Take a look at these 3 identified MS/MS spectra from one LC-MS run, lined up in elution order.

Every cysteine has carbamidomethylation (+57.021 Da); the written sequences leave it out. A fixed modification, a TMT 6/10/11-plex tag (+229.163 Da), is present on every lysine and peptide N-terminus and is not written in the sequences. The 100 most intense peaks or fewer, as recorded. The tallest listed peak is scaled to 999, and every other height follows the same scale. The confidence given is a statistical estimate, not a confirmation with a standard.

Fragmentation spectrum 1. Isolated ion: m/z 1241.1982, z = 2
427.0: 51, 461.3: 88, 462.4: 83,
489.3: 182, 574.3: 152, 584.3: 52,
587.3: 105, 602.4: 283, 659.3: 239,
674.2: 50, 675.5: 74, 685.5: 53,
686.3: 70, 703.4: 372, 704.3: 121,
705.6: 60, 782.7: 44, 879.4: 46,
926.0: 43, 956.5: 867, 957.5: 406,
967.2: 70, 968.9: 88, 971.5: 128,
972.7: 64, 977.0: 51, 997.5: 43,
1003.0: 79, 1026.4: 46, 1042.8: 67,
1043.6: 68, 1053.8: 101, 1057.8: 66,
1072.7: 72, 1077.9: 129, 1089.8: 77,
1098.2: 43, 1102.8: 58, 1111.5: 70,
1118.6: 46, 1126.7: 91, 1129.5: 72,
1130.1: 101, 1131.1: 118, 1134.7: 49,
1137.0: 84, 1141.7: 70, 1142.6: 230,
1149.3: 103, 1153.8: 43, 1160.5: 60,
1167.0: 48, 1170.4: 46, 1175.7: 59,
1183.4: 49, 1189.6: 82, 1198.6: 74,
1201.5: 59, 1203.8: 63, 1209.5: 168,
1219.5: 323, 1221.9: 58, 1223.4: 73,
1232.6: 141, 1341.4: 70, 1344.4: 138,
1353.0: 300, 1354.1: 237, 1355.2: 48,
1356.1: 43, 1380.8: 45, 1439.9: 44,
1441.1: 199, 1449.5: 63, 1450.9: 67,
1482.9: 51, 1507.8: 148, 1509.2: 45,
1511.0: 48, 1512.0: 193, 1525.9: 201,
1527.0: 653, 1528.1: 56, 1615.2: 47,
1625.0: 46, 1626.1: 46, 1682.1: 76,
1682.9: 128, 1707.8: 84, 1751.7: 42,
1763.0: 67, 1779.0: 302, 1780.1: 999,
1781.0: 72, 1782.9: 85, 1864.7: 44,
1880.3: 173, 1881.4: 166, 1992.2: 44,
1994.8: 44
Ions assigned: 461.3 a_3, 489.3 b_3, 584.3 b_4-H2O, 587.3 y_5, 602.4 b_4, 675.5 a_5, 685.5 b_5-H2O, 703.4 b_5, 704.3 b_5 isotope, 956.5 y_10, 957.5 y_10 isotope, 971.5 b_8, 972.7 b_8 isotope, 1111.5 b_10-H2O, 1129.5 b_10, 1142.6 y_12, 1198.6 a_11, 1353.0 y_14, 1354.1 y_14 isotope, 1439.9 y_15, 1507.8 b_14-H2O, 1511.0 y_16, 1525.9 b_14, 1625.0 y_17, 1626.1 y_17 isotope, 1707.8 b_17-NH3, 1779.0 y_19
Leading candidate: TGTITPGNASPIADGAAAVLLVSR
How sure: near certain, 99%
Alternatives: -
Bonds covered: 10 of 23

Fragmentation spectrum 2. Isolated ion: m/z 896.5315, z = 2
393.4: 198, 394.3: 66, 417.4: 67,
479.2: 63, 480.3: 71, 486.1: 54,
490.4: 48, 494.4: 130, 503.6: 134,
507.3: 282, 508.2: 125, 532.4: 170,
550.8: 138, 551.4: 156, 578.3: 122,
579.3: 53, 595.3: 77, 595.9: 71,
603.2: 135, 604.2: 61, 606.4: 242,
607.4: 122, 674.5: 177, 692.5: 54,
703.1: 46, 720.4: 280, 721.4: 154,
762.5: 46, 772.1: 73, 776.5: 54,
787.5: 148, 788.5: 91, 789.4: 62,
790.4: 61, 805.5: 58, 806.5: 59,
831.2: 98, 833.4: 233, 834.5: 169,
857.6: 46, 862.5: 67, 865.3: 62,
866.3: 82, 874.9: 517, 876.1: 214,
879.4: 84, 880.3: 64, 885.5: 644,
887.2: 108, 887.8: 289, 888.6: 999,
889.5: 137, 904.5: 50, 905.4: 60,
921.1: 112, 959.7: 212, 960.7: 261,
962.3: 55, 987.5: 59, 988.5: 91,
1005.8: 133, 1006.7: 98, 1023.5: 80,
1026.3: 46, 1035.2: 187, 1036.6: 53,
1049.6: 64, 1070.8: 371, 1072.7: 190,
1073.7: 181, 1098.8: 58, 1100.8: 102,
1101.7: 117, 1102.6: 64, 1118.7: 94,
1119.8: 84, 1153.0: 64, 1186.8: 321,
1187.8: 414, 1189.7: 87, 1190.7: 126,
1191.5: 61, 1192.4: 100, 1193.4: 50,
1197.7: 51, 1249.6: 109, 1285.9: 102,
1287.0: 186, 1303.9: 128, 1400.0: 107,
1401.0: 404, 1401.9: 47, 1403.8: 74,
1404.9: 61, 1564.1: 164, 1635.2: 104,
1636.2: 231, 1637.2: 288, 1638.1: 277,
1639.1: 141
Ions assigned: 393.4 b_1, 479.2 a_2, 480.3 y_9 2+, 507.3 b_2, 508.2 b_2 isotope, 578.3 a_3, 603.2 y_5, 604.2 y_5 isotope, 606.4 b_3, 607.4 b_3 isotope, 674.5 y_6, 692.5 a_4, 720.4 b_4, 721.4 b_4 isotope, 787.5 y_7, 788.5 y_7 isotope, 805.5 a_5, 833.4 b_5, 887.8 precursor-H2O 2+, 888.6 y_8, 889.5 y_8 isotope, 904.5 b_6, 959.7 y_9, 987.5 b_7-H2O, 988.5 b_7-NH3, 1005.8 b_7, 1006.7 b_7 isotope, 1072.7 y_10, 1101.7 b_8-NH3, 1102.6 b_8-NH3 isotope, 1118.7 b_8, 1119.8 b_8 isotope, 1186.8 y_11, 1189.7 b_9, 1285.9 y_12, 1400.0 y_13, 1403.8 b_11, 1404.9 b_11 isotope
Leading candidate: YNVNLATLALTTLR
How sure: near certain, 99%
Alternatives: -
Bonds covered: 10 of 13

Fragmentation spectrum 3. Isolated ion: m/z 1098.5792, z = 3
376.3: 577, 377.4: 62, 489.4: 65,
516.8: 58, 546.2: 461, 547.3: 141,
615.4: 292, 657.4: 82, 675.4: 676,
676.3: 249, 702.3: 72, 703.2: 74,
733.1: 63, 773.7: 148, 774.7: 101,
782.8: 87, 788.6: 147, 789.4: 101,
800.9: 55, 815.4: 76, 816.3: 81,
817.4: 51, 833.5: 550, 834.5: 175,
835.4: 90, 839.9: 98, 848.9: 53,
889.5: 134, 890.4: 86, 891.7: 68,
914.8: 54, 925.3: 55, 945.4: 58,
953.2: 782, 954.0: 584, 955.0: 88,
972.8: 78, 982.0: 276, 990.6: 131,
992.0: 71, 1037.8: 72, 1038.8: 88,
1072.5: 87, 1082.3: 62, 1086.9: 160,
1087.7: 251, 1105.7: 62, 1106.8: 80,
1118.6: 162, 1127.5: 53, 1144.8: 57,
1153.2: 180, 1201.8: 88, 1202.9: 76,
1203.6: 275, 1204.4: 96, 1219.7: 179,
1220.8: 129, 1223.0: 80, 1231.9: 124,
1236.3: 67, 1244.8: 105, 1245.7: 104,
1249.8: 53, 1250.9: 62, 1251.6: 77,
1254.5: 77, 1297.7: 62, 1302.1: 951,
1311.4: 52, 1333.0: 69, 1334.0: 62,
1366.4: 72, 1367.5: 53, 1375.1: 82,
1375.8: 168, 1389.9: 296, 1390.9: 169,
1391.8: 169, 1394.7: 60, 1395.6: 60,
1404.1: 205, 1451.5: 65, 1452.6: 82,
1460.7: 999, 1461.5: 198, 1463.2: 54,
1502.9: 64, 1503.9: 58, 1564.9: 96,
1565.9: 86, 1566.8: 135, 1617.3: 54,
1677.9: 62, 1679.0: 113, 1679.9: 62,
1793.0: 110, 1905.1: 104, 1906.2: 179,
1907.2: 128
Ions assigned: 376.3 y_1, 377.4 y_1 isotope, 489.4 y_2, 546.2 y_3, 547.3 y_3 isotope, 615.4 b_5, 657.4 y_4-H2O, 675.4 y_4, 676.3 y_4 isotope, 702.3 b_6, 782.8 b_14 2+, 788.6 y_5, 815.4 b_7-H2O, 833.5 b_7, 834.5 b_7 isotope, 839.9 b_15 2+, 889.5 y_6, 890.4 y_6 isotope, 953.2 b_17 2+, 990.6 y_7, 1087.7 y_8-H2O, 1105.7 y_8, 1118.6 b_10, 1219.7 y_9, 1220.8 y_9 isotope, 1244.8 b_23-H2O 2+, 1375.1 b_25 2+, 1389.9 y_24 2+ or y_11, 1460.7 y_26 2+, 1502.9 y_12, 1503.9 y_12 isotope, 1564.9 b_14, 1565.9 b_14 isotope, 1677.9 b_15, 1905.1 b_17
Leading candidate: SGAAVSMPGMMDTVLNLGLNDTTIEGLK
How sure: near certain, 99%
Alternatives: -
Bonds covered: 18 of 27

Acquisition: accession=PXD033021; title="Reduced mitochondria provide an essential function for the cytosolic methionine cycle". Sample species: Paratrimastix pyriformis. Conditions of this sample: material: cells; tmt channels: differential centrifugation subcellular fractions (LOPIT). Enzyme used for proteolysis: trypsin. Fragment spectra were generated by CID and measured on Orbitrap Fusion. Low-resolution MS/MS; allow 0.5 m/z on fragment masses.